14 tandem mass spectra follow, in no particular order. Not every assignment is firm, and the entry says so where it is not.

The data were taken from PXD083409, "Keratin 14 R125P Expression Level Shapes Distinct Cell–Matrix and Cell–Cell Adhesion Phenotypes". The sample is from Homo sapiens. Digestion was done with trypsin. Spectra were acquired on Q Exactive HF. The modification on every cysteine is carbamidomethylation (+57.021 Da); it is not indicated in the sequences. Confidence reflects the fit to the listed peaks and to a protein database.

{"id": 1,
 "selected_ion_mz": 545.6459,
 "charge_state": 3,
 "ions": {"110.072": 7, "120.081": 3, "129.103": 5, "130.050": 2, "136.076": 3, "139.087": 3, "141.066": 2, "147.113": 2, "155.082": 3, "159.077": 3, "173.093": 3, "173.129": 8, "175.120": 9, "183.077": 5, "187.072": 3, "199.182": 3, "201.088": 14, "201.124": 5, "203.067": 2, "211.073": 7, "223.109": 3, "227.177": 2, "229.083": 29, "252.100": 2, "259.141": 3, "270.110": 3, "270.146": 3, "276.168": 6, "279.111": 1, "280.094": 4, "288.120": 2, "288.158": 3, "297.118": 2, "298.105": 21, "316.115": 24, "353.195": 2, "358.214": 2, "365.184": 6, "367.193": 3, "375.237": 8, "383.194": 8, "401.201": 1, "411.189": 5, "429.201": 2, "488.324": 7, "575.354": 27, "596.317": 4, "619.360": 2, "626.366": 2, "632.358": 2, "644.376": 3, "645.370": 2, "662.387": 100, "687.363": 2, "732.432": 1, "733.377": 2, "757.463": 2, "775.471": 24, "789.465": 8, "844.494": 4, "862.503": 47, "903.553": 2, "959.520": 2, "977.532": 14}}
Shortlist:
#1 RLPNN(+0.98)HIGISFIPR (20%)
#2 RLPN(+0.98)NHIGISFIPR (20%)
The doubt is over which residue is modified.
Interpreted peaks, taking the likeliest candidate: 110.072 Imm-H, 120.081 Imm-F, 175.120 y1, 358.214 y6-NH3(2+), 367.193 b6(2+), 596.317 b5, 619.360 y5, 733.377 b6, 789.465 y7

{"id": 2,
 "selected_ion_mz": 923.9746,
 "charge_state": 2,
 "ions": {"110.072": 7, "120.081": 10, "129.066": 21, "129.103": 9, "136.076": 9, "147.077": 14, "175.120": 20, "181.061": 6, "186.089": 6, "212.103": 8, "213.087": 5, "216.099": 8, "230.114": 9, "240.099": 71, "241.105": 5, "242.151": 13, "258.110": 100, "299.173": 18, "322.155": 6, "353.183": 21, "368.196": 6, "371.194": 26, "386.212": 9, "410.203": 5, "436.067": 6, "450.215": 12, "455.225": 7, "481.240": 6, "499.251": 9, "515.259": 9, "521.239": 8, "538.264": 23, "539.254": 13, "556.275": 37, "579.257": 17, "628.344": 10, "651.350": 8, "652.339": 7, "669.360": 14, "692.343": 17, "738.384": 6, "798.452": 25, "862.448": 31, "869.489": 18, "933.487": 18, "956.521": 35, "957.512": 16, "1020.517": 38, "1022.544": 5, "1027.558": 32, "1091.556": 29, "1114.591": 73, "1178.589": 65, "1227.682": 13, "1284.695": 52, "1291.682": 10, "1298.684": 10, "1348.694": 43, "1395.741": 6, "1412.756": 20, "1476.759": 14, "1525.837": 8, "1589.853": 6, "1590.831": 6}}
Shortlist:
#1 (+42.01)-SQLQGLSASAGLLEQM(+15.99)R (70%)
Interpreted peaks: 129.066 AG internal, 175.120 y1, 186.089 QG internal, 216.099 SAG internal, 230.114 a2, 240.099 b2-H2O, 242.151 QL internal, 258.110 b2, 299.173 LQG internal, 322.155 y2, 353.183 b3-H2O, 371.194 b3, 450.215 y3, 481.240 b4-H2O, 499.251 b4, 515.259 y4-CH4SO, 538.264 b5-H2O, 539.254 b5-NH3, 556.275 b5, 579.257 y4, 628.344 y5-CH4SO, 651.350 b6-H2O, 652.339 b6-NH3, 669.360 b6, 692.343 y5, 738.384 b7-H2O, 798.452 y7-CH4SO, 862.448 y7, 869.489 y8-CH4SO, 933.487 y8, 956.521 y9-CH4SO, 1020.517 y9, 1027.558 y10-CH4SO, 1091.556 y10, 1114.591 y11-CH4SO, 1178.589 y11, 1227.682 y12-CH4SO, 1284.695 y13-CH4SO, 1291.682 y12, 1348.694 y13, 1412.756 y14-CH4SO, 1476.759 y14, 1525.837 y15-CH4SO

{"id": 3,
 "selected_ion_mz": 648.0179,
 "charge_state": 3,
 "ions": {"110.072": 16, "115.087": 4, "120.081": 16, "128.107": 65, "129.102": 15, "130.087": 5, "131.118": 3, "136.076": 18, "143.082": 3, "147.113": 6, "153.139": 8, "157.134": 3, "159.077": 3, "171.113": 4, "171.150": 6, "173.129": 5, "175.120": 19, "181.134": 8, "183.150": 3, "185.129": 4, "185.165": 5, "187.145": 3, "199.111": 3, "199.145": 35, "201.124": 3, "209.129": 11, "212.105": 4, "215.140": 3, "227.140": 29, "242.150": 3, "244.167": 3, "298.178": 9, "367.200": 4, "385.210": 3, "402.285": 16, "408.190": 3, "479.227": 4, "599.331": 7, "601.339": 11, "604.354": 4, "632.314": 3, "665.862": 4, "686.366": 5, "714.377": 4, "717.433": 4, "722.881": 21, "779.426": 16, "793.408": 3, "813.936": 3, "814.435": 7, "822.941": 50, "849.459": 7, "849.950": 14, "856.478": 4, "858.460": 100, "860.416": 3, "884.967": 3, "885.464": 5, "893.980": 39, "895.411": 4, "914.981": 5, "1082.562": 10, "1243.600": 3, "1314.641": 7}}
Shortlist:
#1 (+42.01)-LAASLNEARQELSDKVR (80%)
Interpreted peaks: 115.087 AA-CO internal, 128.107 a1, 143.082 AA internal, 159.077 AS internal, 173.129 SL-CO internal, 175.120 y1, 199.145 a2, 201.124 SL internal, 209.129 b2-H2O, 227.140 b2, 298.178 b3, 367.200 b4-H2O, 385.210 b4, 402.285 y3, 601.339 y10(2+), 665.862 y11(2+), 717.433 y6, 722.881 y12(2+), 779.426 y13(2+), 813.936 y14-H2O(2+), 814.435 y14-NH3(2+), 822.941 y14(2+), 849.459 y15-H2O(2+), 849.950 y15-NH3(2+), 858.460 y15(2+), 884.967 y16-H2O(2+), 885.464 y16-NH3(2+), 893.980 y16(2+)

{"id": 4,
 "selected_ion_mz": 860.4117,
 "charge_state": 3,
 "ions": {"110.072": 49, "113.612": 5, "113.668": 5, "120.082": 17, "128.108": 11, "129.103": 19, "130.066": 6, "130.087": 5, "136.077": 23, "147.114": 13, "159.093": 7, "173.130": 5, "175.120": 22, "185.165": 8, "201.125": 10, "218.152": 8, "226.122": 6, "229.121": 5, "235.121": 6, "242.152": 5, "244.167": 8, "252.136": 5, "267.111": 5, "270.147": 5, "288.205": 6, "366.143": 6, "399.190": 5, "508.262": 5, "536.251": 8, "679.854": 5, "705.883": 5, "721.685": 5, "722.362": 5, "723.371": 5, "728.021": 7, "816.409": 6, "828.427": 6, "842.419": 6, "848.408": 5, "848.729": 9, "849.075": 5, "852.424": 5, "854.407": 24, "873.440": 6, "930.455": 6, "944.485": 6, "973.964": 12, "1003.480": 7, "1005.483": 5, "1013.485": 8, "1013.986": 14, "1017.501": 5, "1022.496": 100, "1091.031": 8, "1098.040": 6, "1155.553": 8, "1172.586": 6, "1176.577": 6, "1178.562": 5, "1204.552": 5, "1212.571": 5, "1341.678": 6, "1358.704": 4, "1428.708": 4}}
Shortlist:
#1 (+42.01)-LNEHPSNNWSPQLSYFEYRR (85%)
Intensity explained: 68% | Bond coverage: 11 of 19 | From protein: Laminin subunit gamma-2 (LAMC2, Q13753)
Interpreted peaks: 110.072 Imm-H, 120.082 Imm-F, 128.108 a1, 136.077 Imm-Y, 159.093 Imm-W, 173.130 LS-CO internal, 175.120 y1, 201.125 LS internal, 226.122 PQ internal, 235.121 HP internal, 242.152 a2, 252.136 b2-H2O, 267.111 EH internal, 270.147 b2, 399.190 b3, 536.251 b4, 679.854 y10(2+), 723.371 y11(2+), 816.409 y12(2+), 854.407 precursor-H2O(3+), 873.440 y13(2+), 930.455 y14(2+), 973.964 y15(2+), 1003.480 y7-NH3, 1013.485 y16-H2O(2+), 1013.986 y16-NH3(2+), 1022.496 y16(2+), 1091.031 y17(2+), 1155.553 y18(2+), 1212.571 y19(2+), 1341.678 y10-NH3, 1358.704 y10, 1428.708 y11-NH3

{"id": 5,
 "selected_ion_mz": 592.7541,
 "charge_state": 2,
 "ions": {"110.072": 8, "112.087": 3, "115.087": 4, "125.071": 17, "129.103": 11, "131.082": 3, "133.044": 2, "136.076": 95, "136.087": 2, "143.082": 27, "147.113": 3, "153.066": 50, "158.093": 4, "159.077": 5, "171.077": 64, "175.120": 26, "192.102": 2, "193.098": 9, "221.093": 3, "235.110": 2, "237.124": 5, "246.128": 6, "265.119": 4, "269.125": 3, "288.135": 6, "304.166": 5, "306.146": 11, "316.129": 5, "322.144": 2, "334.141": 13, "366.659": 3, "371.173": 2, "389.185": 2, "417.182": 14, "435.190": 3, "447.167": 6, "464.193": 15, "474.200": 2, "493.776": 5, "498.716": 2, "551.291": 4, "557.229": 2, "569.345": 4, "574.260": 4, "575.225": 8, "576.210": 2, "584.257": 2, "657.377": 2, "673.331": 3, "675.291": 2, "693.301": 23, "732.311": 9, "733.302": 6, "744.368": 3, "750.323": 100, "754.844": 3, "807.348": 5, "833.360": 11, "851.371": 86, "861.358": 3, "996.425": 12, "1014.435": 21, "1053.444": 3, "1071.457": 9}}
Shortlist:
#1 (+42.01)-AGYTGTQCER (85%)
Intensity explained: 86% | Bond coverage: 8 of 9 | From protein: Laminin subunit alpha-3 (LAMA3, Q16787)
Interpreted peaks: 112.087 Imm-R-NH3, 131.082 TG-CO internal, 133.044 Imm-C(cam), 136.076 Imm-Y, 143.082 a2, 153.066 b2-H2O, 158.093 y1-NH3, 159.077 TG internal, 171.077 b2, 175.120 y1, 193.098 GY-CO internal, 221.093 GY internal, 237.124 YT-CO internal, 265.119 YT internal, 304.166 y2, 306.146 a3, 316.129 b3-H2O, 334.141 b3, 366.659 y6-H2O(2+), 417.182 b4-H2O, 435.190 b4, 447.167 y3-NH3, 464.193 y3, 474.200 b5-H2O, 498.716 y8-H2O(2+), 575.225 y4-NH3, 675.291 y5-H2O, 693.301 y5, 732.311 y6-H2O, 733.302 y6-NH3, 750.323 y6, 833.360 y7-H2O, 851.371 y7, 996.425 y8-H2O, 1014.435 y8, 1053.444 y9-H2O, 1071.457 y9

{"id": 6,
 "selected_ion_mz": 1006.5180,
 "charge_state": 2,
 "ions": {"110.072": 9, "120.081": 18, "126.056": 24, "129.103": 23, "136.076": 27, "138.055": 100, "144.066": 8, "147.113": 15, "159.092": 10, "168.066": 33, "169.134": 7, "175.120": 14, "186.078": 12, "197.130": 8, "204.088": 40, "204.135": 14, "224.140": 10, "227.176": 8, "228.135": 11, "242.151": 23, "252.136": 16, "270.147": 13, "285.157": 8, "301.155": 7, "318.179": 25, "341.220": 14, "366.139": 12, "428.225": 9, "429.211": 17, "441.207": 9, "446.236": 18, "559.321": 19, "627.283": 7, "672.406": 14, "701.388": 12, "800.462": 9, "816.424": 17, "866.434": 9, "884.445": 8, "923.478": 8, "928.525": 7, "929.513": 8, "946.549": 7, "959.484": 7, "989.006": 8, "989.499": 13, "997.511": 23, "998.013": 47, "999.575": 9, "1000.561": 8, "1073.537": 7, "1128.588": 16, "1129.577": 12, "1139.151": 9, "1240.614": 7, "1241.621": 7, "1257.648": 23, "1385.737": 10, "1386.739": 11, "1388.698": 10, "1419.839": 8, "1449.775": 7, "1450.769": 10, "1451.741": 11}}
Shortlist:
#1 (+42.01)-NLGNWKEEAQQLLQNGK (85%)
Intensity explained: 44% | Bond coverage: 14 of 16 | From protein: Laminin subunit gamma-2 (LAMC2, Q13753)
Interpreted peaks: 129.103 y1-H2O, 147.113 y1, 159.092 Imm-W, 204.135 y2, 242.151 a2, 252.136 b2-H2O, 270.147 b2, 285.157 LGN internal, 301.155 y3-NH3, 318.179 y3, 428.225 y4-H2O, 429.211 y4-NH3, 441.207 b4, 446.236 y4, 559.321 y5, 627.283 b5, 672.406 y6, 800.462 y7, 928.525 y8, 997.511 precursor-H2O(2+), 998.013 precursor-NH3(2+), 999.575 y9, 1128.588 y10, 1240.614 y11-NH3, 1241.621 y11-NH3 isotope, 1257.648 y11, 1385.737 y12, 1386.739 y12 isotope

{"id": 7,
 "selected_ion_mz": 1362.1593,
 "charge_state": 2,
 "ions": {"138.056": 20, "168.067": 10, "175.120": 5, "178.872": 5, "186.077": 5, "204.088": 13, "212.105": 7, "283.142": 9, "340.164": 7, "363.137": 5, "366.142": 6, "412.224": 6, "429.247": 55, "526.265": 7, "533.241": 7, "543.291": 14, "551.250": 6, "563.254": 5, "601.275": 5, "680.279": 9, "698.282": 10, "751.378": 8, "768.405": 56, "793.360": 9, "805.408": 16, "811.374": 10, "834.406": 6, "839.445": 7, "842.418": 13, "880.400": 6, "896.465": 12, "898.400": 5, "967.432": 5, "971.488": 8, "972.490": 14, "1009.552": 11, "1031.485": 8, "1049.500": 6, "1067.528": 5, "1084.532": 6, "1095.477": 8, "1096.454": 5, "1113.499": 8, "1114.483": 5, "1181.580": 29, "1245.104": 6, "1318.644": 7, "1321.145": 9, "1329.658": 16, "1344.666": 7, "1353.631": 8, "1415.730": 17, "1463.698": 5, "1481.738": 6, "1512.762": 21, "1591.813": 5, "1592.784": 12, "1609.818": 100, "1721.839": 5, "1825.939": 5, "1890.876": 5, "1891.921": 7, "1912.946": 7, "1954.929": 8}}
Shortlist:
#1 SFTSQM(+15.99)LSSQPPPHGDLGAPQNPNAK with an M+1 precursor (99%)
Intensity explained: 73% | Bond coverage: 15 of 25 | From protein: Integrin beta-4 (ITGB4, P16144)
Interpreted peaks: 212.105 NP internal, 283.142 PNA internal, 340.164 PQN internal, 363.137 SQM(+15.99) internal, 412.224 y4-NH3, 429.247 y4, 526.265 y5-NH3, 533.241 b5-H2O, 543.291 y5, 551.250 b5, 601.275 PPPHGD internal, 680.279 b6-H2O, 698.282 b6, 751.378 y7-NH3, 768.405 y7, 793.360 b7-H2O, 805.408 y16(2+), 811.374 b7, 834.406 b8-CH4SO, 839.445 y8, 880.400 b8-H2O, 896.465 y9, 898.400 b8, 967.432 b9-H2O, 1009.552 y10, 1049.500 b10-CH4SO, 1095.477 b10-H2O, 1096.454 b10-NH3, 1113.499 b10, 1181.580 y12, 1318.644 y13, 1329.658 precursor-CH4SO(2+), 1415.730 y14, 1512.762 y15, 1591.813 y16-H2O, 1592.784 y16-NH3, 1609.818 y16, 1954.929 b19

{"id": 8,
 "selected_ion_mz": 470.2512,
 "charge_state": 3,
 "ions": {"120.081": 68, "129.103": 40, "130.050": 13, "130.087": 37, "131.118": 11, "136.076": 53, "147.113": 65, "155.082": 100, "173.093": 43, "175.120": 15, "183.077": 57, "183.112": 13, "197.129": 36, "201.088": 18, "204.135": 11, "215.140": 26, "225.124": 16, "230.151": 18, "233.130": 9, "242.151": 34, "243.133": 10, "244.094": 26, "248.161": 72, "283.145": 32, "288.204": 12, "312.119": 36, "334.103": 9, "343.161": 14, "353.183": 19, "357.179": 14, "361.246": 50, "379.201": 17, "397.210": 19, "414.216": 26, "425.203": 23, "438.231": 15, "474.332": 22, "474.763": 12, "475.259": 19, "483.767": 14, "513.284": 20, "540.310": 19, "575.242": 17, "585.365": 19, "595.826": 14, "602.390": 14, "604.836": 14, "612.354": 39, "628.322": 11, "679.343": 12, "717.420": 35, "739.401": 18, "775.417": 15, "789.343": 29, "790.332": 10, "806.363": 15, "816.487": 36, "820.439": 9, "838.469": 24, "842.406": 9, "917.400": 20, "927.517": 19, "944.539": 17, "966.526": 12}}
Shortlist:
#1 EAELQVDQILTK and a sodium ion in place of a proton (+21.982 Da), position not fixed by the fragments (90%)
From protein: Laminin subunit alpha-3 (LAMA3, Q16787)
Interpreted peaks: 129.103 y1-H2O, 130.087 y1-NH3, 147.113 y1, 173.093 a2, 183.077 b2-H2O, 197.129 LT-H2O internal, 201.088 b2, 215.140 LT internal, 225.124 EL-H2O internal, 230.151 y2-H2O, 242.151 LQ internal, 243.133 EL internal, 248.161 y2, 312.119 b3-H2O, 361.246 y3, 425.203 b4-H2O, 474.332 y4, 474.763 y8-H2O(2+), 475.259 y8-NH3(2+), 483.767 y8(2+), 540.310 y9(2+), 585.365 y5-NH3, 595.826 y10-H2O(2+), 602.390 y5, 604.836 y10(2+), 739.401 y6, 789.343 b7-H2O, 790.332 b7-NH3, 838.469 y7, 917.400 b8-H2O, 966.526 y8

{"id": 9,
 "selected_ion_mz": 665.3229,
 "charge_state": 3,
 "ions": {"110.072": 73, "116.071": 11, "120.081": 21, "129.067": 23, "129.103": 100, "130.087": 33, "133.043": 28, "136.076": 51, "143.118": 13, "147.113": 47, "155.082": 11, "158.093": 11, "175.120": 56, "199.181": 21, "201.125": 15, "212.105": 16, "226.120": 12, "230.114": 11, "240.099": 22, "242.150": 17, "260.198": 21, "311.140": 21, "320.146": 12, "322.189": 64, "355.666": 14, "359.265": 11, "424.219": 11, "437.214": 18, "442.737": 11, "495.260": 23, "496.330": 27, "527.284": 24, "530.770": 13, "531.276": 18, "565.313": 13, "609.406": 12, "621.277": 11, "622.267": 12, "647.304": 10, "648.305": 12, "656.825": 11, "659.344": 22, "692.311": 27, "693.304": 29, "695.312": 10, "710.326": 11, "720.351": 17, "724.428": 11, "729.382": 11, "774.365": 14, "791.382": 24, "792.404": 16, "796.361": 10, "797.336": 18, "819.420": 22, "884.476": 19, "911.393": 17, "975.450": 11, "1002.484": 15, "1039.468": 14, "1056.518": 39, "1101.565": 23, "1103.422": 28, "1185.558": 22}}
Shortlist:
#1 QQTQH(+15.99)AVEGDCDIHVLK (70%)
Interpreted peaks: 110.072 Imm-H, 129.103 y1-H2O, 130.087 y1-NH3, 133.043 Imm-C(cam), 147.113 y1, 240.099 b2-NH3, 260.198 y2, 311.140 b5-H2O(2+), 320.146 b5(2+), 355.666 b6(2+), 359.265 y3, 442.737 y7(2+), 496.330 y4, 609.406 y5, 621.277 b5-H2O, 622.267 b5-NH3, 692.311 b6-H2O, 693.304 b6-NH3, 710.326 b6, 724.428 y6, 791.382 b7-H2O, 884.476 y7, 1056.518 y9, 1185.558 y10

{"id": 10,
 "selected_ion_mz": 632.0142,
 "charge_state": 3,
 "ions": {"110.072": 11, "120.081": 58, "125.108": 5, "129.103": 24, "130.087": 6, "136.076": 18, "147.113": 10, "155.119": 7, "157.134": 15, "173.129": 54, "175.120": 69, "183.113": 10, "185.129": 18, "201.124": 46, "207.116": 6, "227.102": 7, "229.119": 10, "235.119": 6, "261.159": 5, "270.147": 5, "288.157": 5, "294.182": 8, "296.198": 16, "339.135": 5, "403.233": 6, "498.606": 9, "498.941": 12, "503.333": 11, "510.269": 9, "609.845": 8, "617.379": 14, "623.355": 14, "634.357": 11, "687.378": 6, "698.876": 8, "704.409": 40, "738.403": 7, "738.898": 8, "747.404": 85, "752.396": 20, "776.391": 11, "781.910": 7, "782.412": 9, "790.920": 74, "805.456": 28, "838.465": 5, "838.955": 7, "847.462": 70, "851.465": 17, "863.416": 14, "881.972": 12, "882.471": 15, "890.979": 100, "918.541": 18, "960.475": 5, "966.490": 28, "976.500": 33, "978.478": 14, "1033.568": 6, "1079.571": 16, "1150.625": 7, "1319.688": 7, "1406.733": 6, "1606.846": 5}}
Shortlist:
#1 LSLSPEVLDLTSNSLKR with a sodium ion in place of a proton (+21.982 Da); the site is not settled (90%)
From protein: Laminin subunit alpha-3 (LAMA3, Q16787)
Interpreted peaks: 173.129 a2, 175.120 y1, 183.113 b2-H2O, 201.124 b2, 229.119 LD internal, 270.147 SLS-H2O internal, 288.157 SLS internal, 296.198 b3-H2O, 403.233 y7(2+), 503.333 y4, 617.379 y5, 687.378 y6-NH3, 698.876 y12(2+), 704.409 y6, 738.403 y13-H2O(2+), 738.898 y13-NH3(2+), 747.404 y13(2+), 781.910 y14-H2O(2+), 782.412 y14-NH3(2+), 790.920 y14(2+), 805.456 y7, 838.465 y15-H2O(2+), 838.955 y15-NH3(2+), 847.462 y15(2+), 851.465 b16-H2O(2+), 881.972 y16-H2O(2+), 882.471 y16-NH3(2+), 890.979 y16(2+), 918.541 y8, 976.500 b9, 1033.568 y9

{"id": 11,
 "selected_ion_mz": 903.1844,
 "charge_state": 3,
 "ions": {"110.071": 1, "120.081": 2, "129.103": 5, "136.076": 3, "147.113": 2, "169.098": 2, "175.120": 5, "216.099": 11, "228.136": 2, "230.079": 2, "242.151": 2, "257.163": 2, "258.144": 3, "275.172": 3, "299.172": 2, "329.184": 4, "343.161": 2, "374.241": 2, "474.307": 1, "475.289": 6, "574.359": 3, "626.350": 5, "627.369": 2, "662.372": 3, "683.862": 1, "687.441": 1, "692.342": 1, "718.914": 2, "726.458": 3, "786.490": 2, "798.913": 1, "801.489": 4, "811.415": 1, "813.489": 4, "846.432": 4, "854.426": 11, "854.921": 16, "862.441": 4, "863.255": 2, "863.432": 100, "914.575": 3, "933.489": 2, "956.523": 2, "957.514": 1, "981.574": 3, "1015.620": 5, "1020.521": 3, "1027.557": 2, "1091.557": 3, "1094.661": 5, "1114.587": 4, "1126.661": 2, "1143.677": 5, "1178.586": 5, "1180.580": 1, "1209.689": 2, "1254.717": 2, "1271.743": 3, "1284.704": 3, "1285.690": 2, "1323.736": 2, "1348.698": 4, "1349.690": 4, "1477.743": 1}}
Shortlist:
#1 KLKQEVSPALN(+0.98)NLQQTLNIVTVQK (90%)
#2 KLKQEVSPALNN(+0.98)LQQTLNIVTVQK (10%)
The doubt is over which residue is modified.
Intensity explained: 27% | Bond coverage: 17 of 23 | From protein: Laminin subunit alpha-3 (LAMA3, Q16787)
Interpreted peaks, taking the likeliest candidate: 129.103 y1-H2O, 147.113 y1, 257.163 y2-H2O, 258.144 y2-NH3, 275.172 y2, 329.184 TLN internal, 343.161 LN(+0.98)N internal, 374.241 y3, 475.289 y4, 574.359 y5, 627.369 y11-H2O(2+), 662.372 b12(2+), 687.441 y6, 718.914 b13(2+), 726.458 b6, 801.489 y7, 813.489 b7, 914.575 y8, 981.574 b9, 1015.620 y9, 1094.661 b10, 1126.661 y10-NH3, 1143.677 y10, 1209.689 b11, 1254.717 y11-NH3, 1271.743 y11, 1323.736 b12

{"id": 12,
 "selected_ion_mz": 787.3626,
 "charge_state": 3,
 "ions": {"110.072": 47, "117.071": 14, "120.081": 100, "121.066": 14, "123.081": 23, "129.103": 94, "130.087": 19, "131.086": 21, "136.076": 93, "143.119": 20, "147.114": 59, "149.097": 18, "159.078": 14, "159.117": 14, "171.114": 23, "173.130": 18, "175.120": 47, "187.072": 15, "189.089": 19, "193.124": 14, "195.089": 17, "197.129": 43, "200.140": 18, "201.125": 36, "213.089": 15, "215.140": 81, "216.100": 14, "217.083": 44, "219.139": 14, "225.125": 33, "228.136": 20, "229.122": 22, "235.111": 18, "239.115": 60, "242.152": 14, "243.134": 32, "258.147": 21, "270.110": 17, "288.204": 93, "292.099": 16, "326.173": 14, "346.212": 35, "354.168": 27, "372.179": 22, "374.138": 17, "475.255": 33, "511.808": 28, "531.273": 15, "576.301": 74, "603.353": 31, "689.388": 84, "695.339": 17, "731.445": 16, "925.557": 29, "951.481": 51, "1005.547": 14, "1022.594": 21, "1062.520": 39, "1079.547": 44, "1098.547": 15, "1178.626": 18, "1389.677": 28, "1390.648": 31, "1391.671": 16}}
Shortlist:
#1 ELEFDTNM(+15.99)DAVQM(+31.99)VITEAQK (85%)
Intensity explained: 44% | Bond coverage: 10 of 19 | From protein: Laminin subunit gamma-2 (LAMC2, Q13753)
Interpreted peaks: 120.081 Imm-F, 129.103 y1-H2O, 130.087 y1-NH3, 147.114 y1, 215.140 a2, 225.125 b2-H2O, 229.122 y4-H2O(2+), 243.134 b2, 258.147 y2-NH3, 346.212 y3, 354.168 b3-H2O, 372.179 b3, 475.255 y4, 531.273 y9-H2O(2+), 576.301 y5, 689.388 y6, 951.481 y8, 1062.520 y9-NH3, 1079.547 y9, 1178.626 y10

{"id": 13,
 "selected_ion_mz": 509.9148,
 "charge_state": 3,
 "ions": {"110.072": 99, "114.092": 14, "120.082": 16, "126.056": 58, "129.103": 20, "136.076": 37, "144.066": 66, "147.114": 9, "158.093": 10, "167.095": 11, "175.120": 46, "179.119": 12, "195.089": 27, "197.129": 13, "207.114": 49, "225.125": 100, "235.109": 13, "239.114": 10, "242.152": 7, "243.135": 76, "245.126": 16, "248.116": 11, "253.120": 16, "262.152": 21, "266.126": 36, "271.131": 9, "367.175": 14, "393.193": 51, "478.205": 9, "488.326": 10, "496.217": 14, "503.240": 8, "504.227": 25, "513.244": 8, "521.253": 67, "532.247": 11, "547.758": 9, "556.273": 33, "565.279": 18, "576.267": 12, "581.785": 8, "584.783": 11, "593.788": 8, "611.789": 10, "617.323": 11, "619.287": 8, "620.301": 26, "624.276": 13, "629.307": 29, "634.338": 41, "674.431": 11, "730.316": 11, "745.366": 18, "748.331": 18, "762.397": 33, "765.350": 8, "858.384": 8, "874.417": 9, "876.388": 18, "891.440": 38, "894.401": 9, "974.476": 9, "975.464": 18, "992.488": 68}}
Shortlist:
#1 (+42.01)-EVAGHTEQLQMSR (65%)
Interpreted peaks: 110.072 Imm-H, 144.066 a1, 158.093 y1-NH3, 167.095 GH-CO internal, 175.120 y1, 195.089 GH internal, 239.114 HT internal, 242.152 QL internal, 243.135 a2, 245.126 y2-NH3, 253.120 b2-H2O, 262.152 y2, 266.126 AGH internal, 271.131 b2, 367.175 AGHT internal, 393.193 y3, 496.217 HTEQ internal, 503.240 y4-H2O, 504.227 y4-NH3, 521.253 y4, 556.273 y9-H2O(2+), 565.279 y9(2+), 584.783 y10-H2O(2+), 593.788 y10(2+), 619.287 b6-H2O, 620.301 y11-H2O(2+), 629.307 y11(2+), 634.338 y5, 745.366 y6-NH3, 748.331 b7-H2O, 762.397 y6, 874.417 y7-NH3, 876.388 b8-H2O, 891.440 y7, 894.401 b8, 974.476 y8-H2O, 975.464 y8-NH3, 992.488 y8

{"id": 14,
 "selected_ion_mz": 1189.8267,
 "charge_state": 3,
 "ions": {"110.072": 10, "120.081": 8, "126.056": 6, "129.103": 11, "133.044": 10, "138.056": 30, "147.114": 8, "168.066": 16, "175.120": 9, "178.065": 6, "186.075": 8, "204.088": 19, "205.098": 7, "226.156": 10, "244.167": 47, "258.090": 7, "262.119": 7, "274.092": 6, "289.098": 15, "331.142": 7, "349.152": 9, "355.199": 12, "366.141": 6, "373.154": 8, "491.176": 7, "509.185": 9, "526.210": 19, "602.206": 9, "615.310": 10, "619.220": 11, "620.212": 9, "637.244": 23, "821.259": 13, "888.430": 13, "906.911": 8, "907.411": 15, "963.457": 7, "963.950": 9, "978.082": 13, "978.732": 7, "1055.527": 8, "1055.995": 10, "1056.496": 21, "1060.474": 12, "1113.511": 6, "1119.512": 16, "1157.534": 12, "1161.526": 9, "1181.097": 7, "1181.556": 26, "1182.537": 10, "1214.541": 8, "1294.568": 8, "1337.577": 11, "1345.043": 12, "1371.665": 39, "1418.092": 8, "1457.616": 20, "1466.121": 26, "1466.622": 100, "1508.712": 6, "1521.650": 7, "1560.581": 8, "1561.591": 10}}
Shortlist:
#1 FGGSCQPCSCNSN(+0.98)GQLGSCHPLTGDCINQEPK (90%)
Intensity explained: 52% | Bond coverage: 18 of 31 | From protein: Laminin subunit alpha-3 (LAMA3, Q16787)
Interpreted peaks: 110.072 Imm-H, 120.081 Imm-F, 129.103 y1-H2O, 133.044 Imm-C(cam), 147.114 y1, 205.098 b2, 226.156 y2-H2O, 244.167 y2, 258.090 PC internal, 262.119 b3, 289.098 CQ internal, 331.142 b4-H2O, 349.152 b4, 355.199 y3-H2O, 491.176 b5-H2O, 509.185 b5, 615.310 y5, 620.212 b6-NH3, 637.244 b6, 888.430 y7, 906.911 y16(2+), 907.411 y16(2+) isotope, 963.457 y17(2+), 963.950 y17(2+) isotope, 1055.995 y19(2+), 1056.496 y19(2+) isotope, 1060.474 y9, 1113.511 y20(2+), 1161.526 y10, 1337.577 y24(2+), 1371.665 y12, 1457.616 y26-NH3(2+), 1466.121 y26(2+), 1508.712 y13, 1521.650 y27-NH3(2+)